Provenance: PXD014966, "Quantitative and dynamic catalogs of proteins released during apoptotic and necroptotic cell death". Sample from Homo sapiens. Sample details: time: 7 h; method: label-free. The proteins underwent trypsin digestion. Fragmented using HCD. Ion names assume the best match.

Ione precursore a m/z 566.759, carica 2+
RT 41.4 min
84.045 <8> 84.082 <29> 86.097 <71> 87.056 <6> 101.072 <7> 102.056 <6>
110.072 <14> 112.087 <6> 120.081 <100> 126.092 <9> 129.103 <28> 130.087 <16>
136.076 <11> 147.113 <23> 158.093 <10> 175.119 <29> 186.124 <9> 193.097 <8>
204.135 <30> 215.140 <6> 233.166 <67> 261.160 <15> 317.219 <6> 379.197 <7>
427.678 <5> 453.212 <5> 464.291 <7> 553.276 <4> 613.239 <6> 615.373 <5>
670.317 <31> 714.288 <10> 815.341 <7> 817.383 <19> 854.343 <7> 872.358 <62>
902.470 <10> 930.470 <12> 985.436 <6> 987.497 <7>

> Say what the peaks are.
120.081 -> Imm-F, 86.097 -> Imm-L/I, 233.166 -> a2, 872.358 -> y7, 175.119 -> y1, 261.160 -> b2, 136.076 -> Imm-Y, 714.288 -> y5, 158.093 -> y1-NH3, 815.341 -> y6, 854.343 -> y7-H2O, 613.239 -> y4, 985.436 -> y8, 112.087 -> Imm-R-NH3, 453.212 -> y3, 427.678 -> y7-H2O(2+)

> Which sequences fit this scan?
FLGTTC(+57.02)YDR (prob. 0.99)
Looks chimeric with: RTAPEDFLGK/2 at m/z 567.30, with 147.113 -> y1, 204.135 -> y2, 317.219 -> y3, 670.317 -> b6, 817.383 -> b7, 930.470 -> b8, 987.497 -> b9